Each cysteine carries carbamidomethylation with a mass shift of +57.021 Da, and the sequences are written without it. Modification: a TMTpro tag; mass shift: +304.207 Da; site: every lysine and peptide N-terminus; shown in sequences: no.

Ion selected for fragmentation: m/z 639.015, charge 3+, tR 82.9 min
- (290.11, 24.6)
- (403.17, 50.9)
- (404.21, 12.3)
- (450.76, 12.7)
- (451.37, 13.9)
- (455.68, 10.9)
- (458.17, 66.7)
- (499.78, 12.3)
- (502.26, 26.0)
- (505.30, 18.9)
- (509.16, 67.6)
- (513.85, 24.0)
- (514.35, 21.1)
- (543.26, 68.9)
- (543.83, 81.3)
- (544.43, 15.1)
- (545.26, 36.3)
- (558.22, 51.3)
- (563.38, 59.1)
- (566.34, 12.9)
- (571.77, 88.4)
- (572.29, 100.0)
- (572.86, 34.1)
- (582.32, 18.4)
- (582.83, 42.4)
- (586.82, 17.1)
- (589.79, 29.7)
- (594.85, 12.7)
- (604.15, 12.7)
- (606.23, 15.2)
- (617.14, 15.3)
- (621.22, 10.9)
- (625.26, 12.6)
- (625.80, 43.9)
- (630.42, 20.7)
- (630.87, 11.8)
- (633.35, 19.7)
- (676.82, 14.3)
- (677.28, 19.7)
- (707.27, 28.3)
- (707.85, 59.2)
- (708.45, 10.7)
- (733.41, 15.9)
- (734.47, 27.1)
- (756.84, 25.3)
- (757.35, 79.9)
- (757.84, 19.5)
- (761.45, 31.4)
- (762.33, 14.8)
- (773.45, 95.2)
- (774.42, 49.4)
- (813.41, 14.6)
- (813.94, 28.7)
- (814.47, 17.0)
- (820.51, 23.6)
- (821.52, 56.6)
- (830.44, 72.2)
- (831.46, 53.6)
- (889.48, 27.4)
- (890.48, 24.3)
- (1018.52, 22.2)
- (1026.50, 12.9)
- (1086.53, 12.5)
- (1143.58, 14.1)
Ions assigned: y10^2 at 572.29; b4 at 773.45; b11^2 at 757.35; b5 at 830.44; y9^2 at 543.26; b10^2 at 707.85; b2 at 563.38; y3 at 403.17; b4 M+1 at 774.42; b2-H2O at 545.26; y6 at 761.45; b12^2 at 813.94; y7 at 889.48; y4 at 502.26; y2 at 290.11; b7^2 at 513.85; y5 at 633.35; y6 M+1 at 762.33; y12^2 at 676.82; b7 at 1026.50; y3 M+1 at 404.21
Peptide: EEPLGPVQQMVLDR
Probability: 99%
Chemical formula: C77[13C]7H140N20[15N]2O26S | Matched intensity: 44% | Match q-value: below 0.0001 | Protein: Oxidoreductase (KY5_6677, A0A291QJS7) | Residues: 231-244 | Taxon: Streptomyces formicae

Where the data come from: The origin of the sample is Streptomyces formicae. The digestion used trypsin. Instrument: Orbitrap Eclipse, CID. Fragments were measured at unit resolution, so match them within 0.5 m/z.